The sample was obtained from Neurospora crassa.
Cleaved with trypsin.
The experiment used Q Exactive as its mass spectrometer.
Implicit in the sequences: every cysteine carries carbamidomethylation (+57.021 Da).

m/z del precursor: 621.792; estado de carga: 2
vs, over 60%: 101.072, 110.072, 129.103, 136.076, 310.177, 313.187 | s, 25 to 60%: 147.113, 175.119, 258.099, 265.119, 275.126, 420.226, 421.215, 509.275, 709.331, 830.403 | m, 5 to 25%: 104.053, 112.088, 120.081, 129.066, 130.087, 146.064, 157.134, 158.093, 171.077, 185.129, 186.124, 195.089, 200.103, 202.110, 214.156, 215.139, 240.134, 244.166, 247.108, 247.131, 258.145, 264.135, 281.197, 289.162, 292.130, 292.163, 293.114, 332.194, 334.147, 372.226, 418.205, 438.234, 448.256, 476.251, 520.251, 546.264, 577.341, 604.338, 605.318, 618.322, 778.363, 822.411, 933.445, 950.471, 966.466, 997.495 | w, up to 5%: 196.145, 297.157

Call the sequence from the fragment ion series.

Precursor (2+) at m/z 621.792: neutral mass 1241.569 Da.

Start at 19.018 (water plus a proton) and follow the y series from the C-terminus:
y1 175.119: +156.101 = R
y2 289.162: +114.043 = N
y3 418.205: +129.043 = E
y4 546.264: +128.059 = Q
y5 709.331: +163.067 = Y
y6 822.411: +113.080 = L/I
y7 950.471: +128.060 = Q
Taking the last y ion from MH+ leaves 292.11 = possibly E + Y

Combined: (292.11 Da)QLYQENR. These steps give only the mass of each gap. Mass does not tell L from I, so L stands for either.

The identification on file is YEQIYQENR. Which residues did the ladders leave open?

The gap of 292.11 is YE, calculated 292.106.
Whole peptide: calculated 1241.568 Da, measured 1241.569.

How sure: 99%
Peak annotations: imm. Q = 101.07 | imm. R-17 = 112.09 | imm. Y = 136.08 | y(1)-17 = 158.09 | y(1) = 175.12 | a(2) = 265.12 | y(2) = 289.16 | b(2) = 293.11 | y(3) = 418.21 | y(4) = 546.26 | y(5) = 709.33 | y(6) = 822.41 | y(7)-17 = 933.45 | y(7) = 950.47